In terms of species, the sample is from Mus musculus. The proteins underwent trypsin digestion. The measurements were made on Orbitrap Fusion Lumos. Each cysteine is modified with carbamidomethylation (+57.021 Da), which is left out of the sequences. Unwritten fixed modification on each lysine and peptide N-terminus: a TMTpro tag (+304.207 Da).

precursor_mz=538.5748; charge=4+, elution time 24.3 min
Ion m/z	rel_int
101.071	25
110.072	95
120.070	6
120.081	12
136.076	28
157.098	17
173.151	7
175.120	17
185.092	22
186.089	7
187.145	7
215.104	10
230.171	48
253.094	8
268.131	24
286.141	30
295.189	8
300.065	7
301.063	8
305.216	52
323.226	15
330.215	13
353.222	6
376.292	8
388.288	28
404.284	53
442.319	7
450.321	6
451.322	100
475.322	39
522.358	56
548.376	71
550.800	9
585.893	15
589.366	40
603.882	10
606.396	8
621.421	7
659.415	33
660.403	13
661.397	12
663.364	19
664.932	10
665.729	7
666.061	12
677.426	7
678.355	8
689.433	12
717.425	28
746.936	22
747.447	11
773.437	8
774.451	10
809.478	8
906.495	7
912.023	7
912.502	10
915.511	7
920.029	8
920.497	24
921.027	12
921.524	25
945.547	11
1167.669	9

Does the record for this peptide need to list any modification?
None.

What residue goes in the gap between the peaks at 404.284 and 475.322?
Observed difference: 71.038. Matching residue: alanine (A). Residue mass: 71.037.

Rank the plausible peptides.
VANQLDKDHAK (prob. 0.99)

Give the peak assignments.
101.071 -> imm. Q; 110.072 -> imm. H; 186.089 -> int AN; 253.094 -> int DH; 305.216 -> cleaved tag; 330.215 -> y3^2; 376.292 -> a1; 404.284 -> b1; 451.322 -> y1; 475.322 -> b2; 522.358 -> y2; 589.366 -> b3; 603.882 -> y5^2; 659.415 -> y3; 661.397 -> y6^2; 663.364 -> int DKD; 689.433 -> b7^2; 717.425 -> b4; 746.936 -> b8^2; 773.437 -> y8-NH3^2; 774.451 -> y4; 945.547 -> b6